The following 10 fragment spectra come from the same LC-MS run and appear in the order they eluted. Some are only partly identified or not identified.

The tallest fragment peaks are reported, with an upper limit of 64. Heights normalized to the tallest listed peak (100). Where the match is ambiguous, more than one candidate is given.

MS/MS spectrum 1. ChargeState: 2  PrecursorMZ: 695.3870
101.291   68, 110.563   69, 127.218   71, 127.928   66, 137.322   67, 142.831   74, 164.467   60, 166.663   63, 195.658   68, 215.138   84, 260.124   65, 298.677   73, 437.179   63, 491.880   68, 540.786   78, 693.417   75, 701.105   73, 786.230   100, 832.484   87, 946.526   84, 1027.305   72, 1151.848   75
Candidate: TSAALNTVGTVISR
Conf.: 0.60
Labelled peaks: 832.484 = y8, 946.526 = y9, 260.124 = b3

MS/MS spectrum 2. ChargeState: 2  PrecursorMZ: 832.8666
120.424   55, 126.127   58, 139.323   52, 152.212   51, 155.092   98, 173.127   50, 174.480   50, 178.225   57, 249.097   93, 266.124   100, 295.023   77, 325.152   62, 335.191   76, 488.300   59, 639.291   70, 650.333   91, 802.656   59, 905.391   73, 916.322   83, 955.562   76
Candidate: HQSAMDDMVSDITSK
Conf.: 0.90
Calculated mass: 1663.7182 Da
Bond coverage: 4 of 14
Labelled peaks: 335.191 = y3, 650.333 = y6, 266.124 = b2, 916.322 = b8, 249.097 = b2-NH3

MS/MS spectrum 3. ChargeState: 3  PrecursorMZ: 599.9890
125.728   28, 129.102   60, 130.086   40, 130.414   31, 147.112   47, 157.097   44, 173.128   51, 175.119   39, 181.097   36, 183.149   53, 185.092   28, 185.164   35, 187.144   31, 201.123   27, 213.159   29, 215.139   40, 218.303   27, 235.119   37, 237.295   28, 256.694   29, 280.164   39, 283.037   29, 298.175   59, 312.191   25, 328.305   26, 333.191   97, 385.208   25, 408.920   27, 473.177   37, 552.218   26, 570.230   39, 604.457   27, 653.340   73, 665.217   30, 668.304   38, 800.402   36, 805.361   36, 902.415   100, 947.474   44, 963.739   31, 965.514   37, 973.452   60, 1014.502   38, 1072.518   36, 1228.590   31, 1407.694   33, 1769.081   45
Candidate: LPTVTTIVAPHGYDWK
Conf.: 0.99
Calculated mass: 1796.9461 Da
Bond coverage: 8 of 15
Labelled peaks: 147.112 = y1, 333.191 = y2, 668.304 = y5, 805.361 = y6, 902.415 = y7, 973.452 = y8, 1072.518 = y9, 312.191 = b3, 129.102 = y1-H2O, 130.086 = y1-NH3, 183.149 = a2, 280.164 = int. PTV-H2O, 298.175 = int. PTV, 473.177 = int. HGYD, 570.230 = int. PHGYD

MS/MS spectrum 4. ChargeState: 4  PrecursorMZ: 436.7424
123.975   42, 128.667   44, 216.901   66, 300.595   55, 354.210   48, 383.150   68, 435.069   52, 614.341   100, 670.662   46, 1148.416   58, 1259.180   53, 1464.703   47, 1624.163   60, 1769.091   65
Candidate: MHNILVTAIHPGWVR
Conf.: 0.60
Labelled peaks: 614.341 = y5, 383.150 = b3

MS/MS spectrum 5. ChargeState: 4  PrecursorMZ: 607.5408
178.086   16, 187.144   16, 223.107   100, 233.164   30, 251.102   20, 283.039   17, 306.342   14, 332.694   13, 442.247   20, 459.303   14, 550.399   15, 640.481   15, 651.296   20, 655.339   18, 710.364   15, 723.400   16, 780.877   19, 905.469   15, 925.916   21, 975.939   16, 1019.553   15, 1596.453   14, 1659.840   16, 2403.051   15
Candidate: SYILTC(cam)EHDVLRDDGLMYAR
Conf.: 0.60
Labelled peaks: 710.364 = y6, 780.877 = y13++, 975.939 = y16++, 251.102 = b2, 223.107 = a2

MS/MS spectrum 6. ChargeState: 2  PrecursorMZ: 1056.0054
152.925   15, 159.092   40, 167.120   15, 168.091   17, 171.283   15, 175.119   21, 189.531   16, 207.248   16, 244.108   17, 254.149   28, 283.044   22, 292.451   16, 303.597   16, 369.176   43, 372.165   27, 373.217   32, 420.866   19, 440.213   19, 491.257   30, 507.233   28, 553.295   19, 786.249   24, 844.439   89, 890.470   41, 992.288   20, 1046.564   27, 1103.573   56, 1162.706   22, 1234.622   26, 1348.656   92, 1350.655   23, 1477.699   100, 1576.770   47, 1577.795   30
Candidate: GAWGYVEGGMGGVSQAIASSAR
Conf.: 0.90
Calculated mass: 2109.9902 Da
Bond coverage: 10 of 21
Labelled peaks: 175.119 = y1, 491.257 = y5, 890.470 = y9, 1046.564 = y11, 1103.573 = y12, 1234.622 = y13, 1348.656 = y15, 1477.699 = y16, 1576.770 = y17, 372.165 = b4, 244.108 = int. WG, 159.092 = immonium W

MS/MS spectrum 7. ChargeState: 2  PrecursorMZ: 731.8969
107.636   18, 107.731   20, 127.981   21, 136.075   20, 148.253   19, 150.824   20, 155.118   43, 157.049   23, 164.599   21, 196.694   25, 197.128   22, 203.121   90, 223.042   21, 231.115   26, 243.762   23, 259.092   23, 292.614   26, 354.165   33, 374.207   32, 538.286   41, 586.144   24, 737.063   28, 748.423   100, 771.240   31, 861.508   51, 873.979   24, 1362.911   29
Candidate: VMEELLPLYIDK
Conf.: 0.90
Calculated mass: 1461.7789 Da
Bond coverage: 4 of 11
Labelled peaks: 538.286 = y4, 748.423 = y6, 861.508 = y7, 231.115 = b2, 203.121 = a2, 374.207 = int. PLY, 136.075 = immonium Y

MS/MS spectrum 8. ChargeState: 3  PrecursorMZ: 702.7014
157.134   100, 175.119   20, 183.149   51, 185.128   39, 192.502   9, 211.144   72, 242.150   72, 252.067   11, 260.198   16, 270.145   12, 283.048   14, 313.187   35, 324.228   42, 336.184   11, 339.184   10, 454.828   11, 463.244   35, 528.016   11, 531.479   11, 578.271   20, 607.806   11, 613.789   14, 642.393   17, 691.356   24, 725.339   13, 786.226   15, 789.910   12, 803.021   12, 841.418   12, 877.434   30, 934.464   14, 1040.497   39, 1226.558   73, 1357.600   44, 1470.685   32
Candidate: AIGALPLLMGEYWIDC(cam)KR
Conf.: 0.99
Calculated mass: 2105.0802 Da
Bond coverage: 12 of 17
Labelled peaks: 175.119 = y1, 463.244 = y3, 578.271 = y4, 691.356 = y5, 877.434 = y6, 1040.497 = y7, 1226.558 = y9, 613.789 = y9++, 1357.600 = y10, 1470.685 = y11, 185.128 = b2, 242.150 = b3, 313.187 = b4, 157.134 = a2, 183.149 = int. LP-CO, 211.144 = int. LP, 324.228 = int. LPL

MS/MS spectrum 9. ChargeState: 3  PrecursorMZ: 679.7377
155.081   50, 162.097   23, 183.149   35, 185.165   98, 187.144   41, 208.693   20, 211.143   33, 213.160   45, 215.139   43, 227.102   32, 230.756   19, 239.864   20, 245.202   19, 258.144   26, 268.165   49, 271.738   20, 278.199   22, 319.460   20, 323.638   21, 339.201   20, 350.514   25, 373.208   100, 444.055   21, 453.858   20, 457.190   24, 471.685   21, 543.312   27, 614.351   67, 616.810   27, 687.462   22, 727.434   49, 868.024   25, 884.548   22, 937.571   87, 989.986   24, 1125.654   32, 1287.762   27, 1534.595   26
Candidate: VITIAPGLFSTPLLAGLPEK
Conf.: 0.90
Calculated mass: 2036.1922 Da
Bond coverage: 7 of 19
Labelled peaks: 373.208 = y3, 543.312 = y5, 614.351 = y6, 727.434 = y7, 937.571 = y9, 1125.654 = y11, 213.160 = b2, 258.144 = y2-H2O, 185.165 = a2, 155.081 = int. PG, 183.149 = int. PL-CO, 187.144 = int. IT-CO, 211.143 = int. PL, 215.139 = int. IT, 227.102 = int. PE, 268.165 = int. PGL, 339.201 = int. IAPG

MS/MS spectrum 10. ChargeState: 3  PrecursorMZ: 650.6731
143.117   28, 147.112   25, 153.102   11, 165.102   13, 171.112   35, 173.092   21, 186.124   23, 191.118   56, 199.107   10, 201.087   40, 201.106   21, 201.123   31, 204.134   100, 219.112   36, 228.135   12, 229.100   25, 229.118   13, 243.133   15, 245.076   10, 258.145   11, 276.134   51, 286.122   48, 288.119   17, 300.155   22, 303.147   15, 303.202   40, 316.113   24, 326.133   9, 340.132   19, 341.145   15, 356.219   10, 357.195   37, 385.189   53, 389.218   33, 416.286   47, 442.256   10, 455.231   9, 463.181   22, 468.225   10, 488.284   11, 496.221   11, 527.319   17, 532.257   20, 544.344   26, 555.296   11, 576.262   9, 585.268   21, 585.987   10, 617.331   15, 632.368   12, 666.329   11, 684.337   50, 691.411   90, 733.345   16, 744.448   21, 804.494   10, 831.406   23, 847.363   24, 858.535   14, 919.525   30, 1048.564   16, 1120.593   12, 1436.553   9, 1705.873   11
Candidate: VAEPMGVFAEDIFQLVGK
Conf.: 0.99
Calculated mass: 1948.9968 Da
Bond coverage: 14 of 17
Labelled peaks: 147.112 = y1, 204.134 = y2, 303.202 = y3, 416.286 = y4, 544.344 = y5, 691.411 = y6, 804.494 = y7, 919.525 = y8, 1048.564 = y9, 171.112 = b2, 300.155 = b3, 585.268 = b6, 684.337 = b7, 831.406 = b8, 186.124 = y2-H2O, 527.319 = y5-NH3, 153.102 = b2-H2O, 666.329 = b7-H2O, 143.117 = a2, 286.122 = int. PMG, 316.113 = int. AED, 385.189 = int. PMGV, 389.218 = int. IFQ, 463.181 = int. FAED, 488.284 = int. FQLV, 532.257 = int. PMGVF

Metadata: Derived from Sparus aurata. Liver proteins extracted in urea/thiourea/CHAPS, cleaned up, SP3 digestion with Trypsin/LysC; 500 ng peptides on nanoLC (50 cm C18 EASY-Spray) coupled to Q Exactive, positive-mode DDA top-10 HCD, label-free. Experimental condition: material: liver; trial: net handling; time: 45 days. The proteins were cleaved with trypsin. The experiment used Q Exactive as its mass spectrometer.